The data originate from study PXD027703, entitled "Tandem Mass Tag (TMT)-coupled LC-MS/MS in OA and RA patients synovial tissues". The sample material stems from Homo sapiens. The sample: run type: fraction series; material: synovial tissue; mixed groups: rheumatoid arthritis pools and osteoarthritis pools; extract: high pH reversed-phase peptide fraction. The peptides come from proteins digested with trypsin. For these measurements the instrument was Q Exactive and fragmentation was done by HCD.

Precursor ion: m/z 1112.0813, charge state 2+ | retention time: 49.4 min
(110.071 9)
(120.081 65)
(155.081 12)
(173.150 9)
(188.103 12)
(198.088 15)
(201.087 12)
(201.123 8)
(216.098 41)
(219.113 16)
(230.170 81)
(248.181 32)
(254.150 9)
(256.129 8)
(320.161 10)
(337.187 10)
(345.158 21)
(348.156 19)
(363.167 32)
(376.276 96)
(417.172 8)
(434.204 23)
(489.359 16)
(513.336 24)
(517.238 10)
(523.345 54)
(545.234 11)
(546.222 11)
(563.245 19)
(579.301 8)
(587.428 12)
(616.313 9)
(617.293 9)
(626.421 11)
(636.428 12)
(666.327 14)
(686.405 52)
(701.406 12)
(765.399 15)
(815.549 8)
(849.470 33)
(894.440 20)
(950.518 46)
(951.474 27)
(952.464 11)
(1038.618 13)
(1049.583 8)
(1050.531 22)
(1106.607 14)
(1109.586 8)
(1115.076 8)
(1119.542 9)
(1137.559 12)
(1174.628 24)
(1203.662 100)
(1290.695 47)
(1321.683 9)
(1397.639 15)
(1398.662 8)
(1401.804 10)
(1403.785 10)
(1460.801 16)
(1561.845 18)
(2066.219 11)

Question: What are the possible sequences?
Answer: NTFAEVTGLSPGVTYYFK(tmt) (almost certain)

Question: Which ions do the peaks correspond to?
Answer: imm(F) at 120.081; int. PG at 155.081; a(2) at 188.103; b(2)-H2O at 198.088; int. AE at 201.087; int. VT at 201.123; b(2) at 216.098; int. FA at 219.113; whole tag at 230.170; int. PGV at 254.150; int. TFA at 320.161; b(3)-H2O at 345.158; int. FAE at 348.156; b(3) at 363.167; y(1) at 376.276; b(4)-NH3 at 417.172; b(4) at 434.204; y(2) at 523.345; b(5)-H2O at 545.234; b(5)-NH3 at 546.222; b(5) at 563.245; y(3) at 686.405; y(4) at 849.470; y(5) at 950.518; y(6) at 1049.583; y(7) at 1106.607; y(8) at 1203.662; y(9) at 1290.695; y(10) at 1403.785; y(11) at 1460.801; y(12) at 1561.845

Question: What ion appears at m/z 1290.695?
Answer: At m/z 1290.695: y(9), corresponding to the last 9 residues (SPGVTYYFK), charge 1+.

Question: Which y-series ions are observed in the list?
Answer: y1, y2, y3, y4, y5, y6, y7, y8, y9, y10, y11 and y12.